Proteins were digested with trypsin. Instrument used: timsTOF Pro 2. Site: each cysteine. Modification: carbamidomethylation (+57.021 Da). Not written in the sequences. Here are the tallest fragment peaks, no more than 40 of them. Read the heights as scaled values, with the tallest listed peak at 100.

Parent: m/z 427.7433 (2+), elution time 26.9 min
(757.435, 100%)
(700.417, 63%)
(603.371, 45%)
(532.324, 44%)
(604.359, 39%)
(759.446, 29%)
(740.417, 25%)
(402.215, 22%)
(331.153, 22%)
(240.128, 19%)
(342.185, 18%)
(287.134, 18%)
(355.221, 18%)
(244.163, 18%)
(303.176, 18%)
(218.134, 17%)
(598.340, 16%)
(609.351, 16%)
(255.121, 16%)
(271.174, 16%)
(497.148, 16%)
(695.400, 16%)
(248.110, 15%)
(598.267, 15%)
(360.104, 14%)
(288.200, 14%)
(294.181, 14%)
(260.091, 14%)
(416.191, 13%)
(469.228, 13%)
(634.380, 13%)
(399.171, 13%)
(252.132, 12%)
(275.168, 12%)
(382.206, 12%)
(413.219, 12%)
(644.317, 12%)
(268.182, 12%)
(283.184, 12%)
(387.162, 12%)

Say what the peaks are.
- b3, 252.132
- y2-NH3, 271.174
- y2, 288.200
- y3-NH3, 402.215
- internal PALM, 413.219
- y4, 532.324
- y5, 603.371
- y6, 700.417
- y7-NH3, 740.417
- y7, 757.435

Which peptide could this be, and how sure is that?
PGPALMLR (confidence 90%)

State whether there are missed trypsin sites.
No site was missed.